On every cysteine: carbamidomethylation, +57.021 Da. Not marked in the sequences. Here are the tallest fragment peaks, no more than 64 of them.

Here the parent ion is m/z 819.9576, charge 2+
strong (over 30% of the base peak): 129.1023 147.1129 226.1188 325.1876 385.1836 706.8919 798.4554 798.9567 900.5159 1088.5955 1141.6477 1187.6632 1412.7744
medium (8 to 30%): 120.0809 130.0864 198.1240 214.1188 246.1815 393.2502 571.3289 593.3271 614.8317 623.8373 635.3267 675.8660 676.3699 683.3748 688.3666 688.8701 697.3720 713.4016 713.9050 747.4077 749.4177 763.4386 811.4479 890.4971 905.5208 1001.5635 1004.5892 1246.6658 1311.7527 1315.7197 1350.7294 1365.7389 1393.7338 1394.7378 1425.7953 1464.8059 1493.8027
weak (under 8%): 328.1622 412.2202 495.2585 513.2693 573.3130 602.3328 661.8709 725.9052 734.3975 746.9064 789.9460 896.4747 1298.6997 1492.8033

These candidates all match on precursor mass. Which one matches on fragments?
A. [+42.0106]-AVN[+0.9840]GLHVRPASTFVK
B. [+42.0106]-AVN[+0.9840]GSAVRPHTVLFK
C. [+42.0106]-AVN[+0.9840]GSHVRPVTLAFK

A. Ion matches (b and y): 23 for A, 8 for B and 8 for C.

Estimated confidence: strong, 90%
Peak identities: y1 at 147.1129, y2 at 246.1815, y3 at 393.2502, y7 at 749.4177, y8 at 905.5208, y9 at 1004.5892, y10 at 1141.6477, y10++ at 571.3289, y12 at 1311.7527, y13++ at 713.9050, y14++ at 763.4386, b3 at 328.1622, b4 at 385.1836, b6 at 635.3267, b7 at 734.3975, b8 at 890.4971, b11++ at 573.3130, b12 at 1246.6658, b12++ at 623.8373, b13 at 1393.7338, b13++ at 697.3720, b14 at 1492.8033, b14++ at 746.9064, y1-H2O at 129.1023, y1-NH3 at 130.0864, b12-H2O++ at 614.8317, b13-H2O++ at 688.3666, b13-NH3++ at 688.8701, a13 at 1365.7389, a14 at 1464.8059, p-NH3++ at 811.4479, immonium F at 120.0809, b14++ 13C at 747.4077, b13 13C at 1394.7378, b14 13C at 1493.8027